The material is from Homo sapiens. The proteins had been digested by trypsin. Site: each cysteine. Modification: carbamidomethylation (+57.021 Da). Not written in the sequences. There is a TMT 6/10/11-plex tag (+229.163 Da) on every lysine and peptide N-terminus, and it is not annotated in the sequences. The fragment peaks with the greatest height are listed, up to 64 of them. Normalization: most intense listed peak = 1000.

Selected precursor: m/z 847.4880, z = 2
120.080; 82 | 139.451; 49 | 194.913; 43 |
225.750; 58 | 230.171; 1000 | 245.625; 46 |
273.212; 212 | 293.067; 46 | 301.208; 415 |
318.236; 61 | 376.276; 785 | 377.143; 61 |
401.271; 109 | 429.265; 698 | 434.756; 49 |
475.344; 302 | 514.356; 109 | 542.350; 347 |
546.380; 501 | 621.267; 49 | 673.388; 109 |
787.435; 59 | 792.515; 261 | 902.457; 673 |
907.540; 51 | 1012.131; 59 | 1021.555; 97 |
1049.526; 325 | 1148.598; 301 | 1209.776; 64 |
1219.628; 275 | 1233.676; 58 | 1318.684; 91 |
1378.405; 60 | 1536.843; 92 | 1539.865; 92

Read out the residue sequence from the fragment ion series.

Taking the precursor at m/z 847.4880 with its charge of 2+, we get a neutral mass of 1692.961 Da.

Reading the y ions from the C-terminus, with water plus a proton (19.018) as the start:
y1 376.276: +357.258 = K(+229.16)
y2 475.344: +99.068 = V
y3 546.380: +71.036 = A
y5 792.515: +246.135 = a gap, perhaps F + V
y6 907.540: +115.025 = D
Mass difference, last y ion to MH+: 786.43 = an unread stretch

The b-ion series, read from the N-terminus, with a start of 1.007 (one proton):
b1 301.208: +300.201 = A with the terminal +229.16
b2 429.265: +128.057 = Q
b3 542.350: +113.085 = L/I
b4 673.388: +131.038 = M
b5 787.435: +114.047 = N
b6 902.457: +115.022 = D
b7 1049.526: +147.069 = F
b8 1148.598: +99.072 = V
b9 1219.628: +71.030 = A
b10 1318.684: +99.056 = V
(MH+ - H2O) less the final b ion: 357.27 = K(+229.16)

It matches AQLMNDFVAVK, which is 1692.964 Da by calculation. Note that the steps do not separate L from I.

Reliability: 0.99
Fragment annotation: 120.080 [imm F], 230.171 [cleaved tag], 273.212 [a1+], 301.208 [b1+], 376.276 [y1+], 377.143 [internal NDF], 401.271 [a2+], 429.265 [b2+], 475.344 [y2+], 514.356 [a3+], 542.350 [b3+], 546.380 [y3+], 673.388 [b4+], 787.435 [b5+], 792.515 [y5+], 902.457 [b6+], 907.540 [y6+], 1049.526 [b7+], 1148.598 [b8+], 1219.628 [b9+], 1318.684 [b10+]